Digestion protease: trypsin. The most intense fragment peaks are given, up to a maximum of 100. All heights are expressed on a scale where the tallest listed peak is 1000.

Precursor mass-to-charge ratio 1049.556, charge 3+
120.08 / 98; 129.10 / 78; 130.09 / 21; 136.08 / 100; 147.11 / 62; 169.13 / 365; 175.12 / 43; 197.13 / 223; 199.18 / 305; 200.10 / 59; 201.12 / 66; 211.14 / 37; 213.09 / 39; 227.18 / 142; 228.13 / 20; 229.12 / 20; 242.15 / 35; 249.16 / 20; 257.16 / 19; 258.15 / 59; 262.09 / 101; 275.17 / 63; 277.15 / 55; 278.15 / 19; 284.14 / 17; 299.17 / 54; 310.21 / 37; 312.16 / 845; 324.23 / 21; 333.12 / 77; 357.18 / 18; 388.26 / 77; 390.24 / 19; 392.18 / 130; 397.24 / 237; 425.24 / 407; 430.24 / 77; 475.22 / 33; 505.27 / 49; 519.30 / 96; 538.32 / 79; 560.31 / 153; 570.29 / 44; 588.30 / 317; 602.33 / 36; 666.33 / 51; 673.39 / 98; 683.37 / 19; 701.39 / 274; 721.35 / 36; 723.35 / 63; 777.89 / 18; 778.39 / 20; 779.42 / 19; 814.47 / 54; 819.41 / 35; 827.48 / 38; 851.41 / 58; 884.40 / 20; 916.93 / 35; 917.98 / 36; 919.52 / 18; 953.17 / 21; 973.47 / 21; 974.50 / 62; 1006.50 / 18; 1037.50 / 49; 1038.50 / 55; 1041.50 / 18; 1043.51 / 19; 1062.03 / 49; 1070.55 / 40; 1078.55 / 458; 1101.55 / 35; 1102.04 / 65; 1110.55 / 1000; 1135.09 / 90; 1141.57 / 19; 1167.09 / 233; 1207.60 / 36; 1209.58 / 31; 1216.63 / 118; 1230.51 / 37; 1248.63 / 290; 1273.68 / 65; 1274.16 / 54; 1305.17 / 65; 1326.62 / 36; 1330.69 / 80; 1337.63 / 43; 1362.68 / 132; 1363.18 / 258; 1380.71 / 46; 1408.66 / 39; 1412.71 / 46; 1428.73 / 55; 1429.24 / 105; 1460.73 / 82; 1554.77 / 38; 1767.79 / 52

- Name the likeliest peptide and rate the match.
  IIPVDIYLPGC[Carbamidomethyl]APRPETLQYALM[Oxidation]MLQK
Certainty: high, 95%

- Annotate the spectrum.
  129.10 = y1-H2O, 130.09 = y1-NH3, 136.08 = immonium Y, 147.11 = y1, 199.18 = a2, 227.18 = b2, 257.16 = y2-H2O, 258.15 = y2-NH3, 275.17 = y2, 310.21 = int IPV, 312.16 = int PVD, 324.23 = b3, 388.26 = y3, 390.24 = int IYL, 392.18 = int DIY, 425.24 = int IPVD, 505.27 = int DIYL, 519.30 = y4, 538.32 = b5, 588.30 = int PVDIY, 602.33 = y5-CH4SO, 666.33 = y5, 701.39 = int PVDIYL, 779.42 = y6, 814.47 = b7, 917.98 = y15^2, 1062.03 = y18^2, 1078.55 = y19-CH4SO^2, 1101.55 = y19-H2O^2, 1102.04 = y19-NH3^2, 1110.55 = y19^2, 1135.09 = y20-CH4SO^2, 1141.57 = y9, 1167.09 = y20^2, 1216.63 = y21-CH4SO^2, 1248.63 = y21^2, 1305.17 = y22^2, 1330.69 = y23-CH4SO^2, 1362.68 = y23^2, 1363.18 = y23^2+i, 1428.73 = y25-CH4SO^2, 1429.24 = y25-CH4SO^2+i, 1460.73 = y25^2

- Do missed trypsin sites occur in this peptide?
  Zero missed sites.

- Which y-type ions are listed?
  y1, y2, y3, y4, y5, y6, y9, y15, y18, y19, y20, y21, y22, y23 and y25.